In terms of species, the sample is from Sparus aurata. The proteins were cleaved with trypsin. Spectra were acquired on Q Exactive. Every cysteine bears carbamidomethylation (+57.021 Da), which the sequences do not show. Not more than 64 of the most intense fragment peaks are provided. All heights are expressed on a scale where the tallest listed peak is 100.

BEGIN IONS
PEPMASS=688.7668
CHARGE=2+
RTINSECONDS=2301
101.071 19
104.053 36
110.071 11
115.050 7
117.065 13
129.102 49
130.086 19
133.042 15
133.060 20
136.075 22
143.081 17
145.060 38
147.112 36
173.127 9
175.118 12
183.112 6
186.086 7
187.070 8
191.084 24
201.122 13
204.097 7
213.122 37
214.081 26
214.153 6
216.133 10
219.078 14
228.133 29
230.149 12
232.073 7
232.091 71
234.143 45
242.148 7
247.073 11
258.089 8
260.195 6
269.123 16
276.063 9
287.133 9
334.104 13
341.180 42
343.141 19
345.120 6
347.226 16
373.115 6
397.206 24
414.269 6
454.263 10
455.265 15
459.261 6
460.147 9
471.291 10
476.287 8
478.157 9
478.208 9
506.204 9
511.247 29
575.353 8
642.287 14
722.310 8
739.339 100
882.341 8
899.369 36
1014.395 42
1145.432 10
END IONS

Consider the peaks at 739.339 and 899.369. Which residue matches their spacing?
Between the peaks lies a gap of 160.030, matching cysteine (C) with carbamidomethylation, for which the residue mass is 160.031.

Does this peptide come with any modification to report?
Modifications to report: none.

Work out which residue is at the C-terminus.
It is lysine (K).

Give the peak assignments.
* 147.112 = y1
* 234.143 = y2
* 397.206 = y3
* 511.247 = y4
* 642.287 = y5
* 739.339 = y6
* 899.369 = y7
* 1014.395 = y8
* 1145.432 = y9
* 145.060 = b2
* 232.091 = b3
* 478.157 = b5
* 129.102 = y1-H2O
* 130.086 = y1-NH3
* 216.133 = y2-H2O
* 722.310 = y6-NH3
* 882.341 = y7-NH3
* 214.081 = b3-H2O
* 345.120 = b4-H2O
* 460.147 = b5-H2O
* 117.065 = a2
* 204.097 = a3
* 191.084 = int(SM-CO)
* 219.078 = int(SM)
* 247.073 = int(MD)
* 258.089 = int(CP)
* 276.063 = int(DC)
* 334.104 = int(SMD)
* 343.141 = int(PMN)
* 373.115 = int(DCP)
* 506.204 = int(PMNY)
* 104.053 = immonium M
* 133.042 = immonium C(cam)
* 136.075 = immonium Y

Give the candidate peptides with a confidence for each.
SGSMDCPMNYSK (0.99)

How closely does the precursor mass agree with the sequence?
Since the calculated m/z is 688.7676, the error works out to -1.2 ppm.

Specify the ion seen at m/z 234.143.
m/z 234.143 is y2: the last 2 residues (SK), charge 1+.

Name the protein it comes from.
VIT domain-containing protein (LOC115596585, A0A671W6X4), residues 285 to 296 (shared; other genes: 1).

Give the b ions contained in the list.
b2, b3 and b5.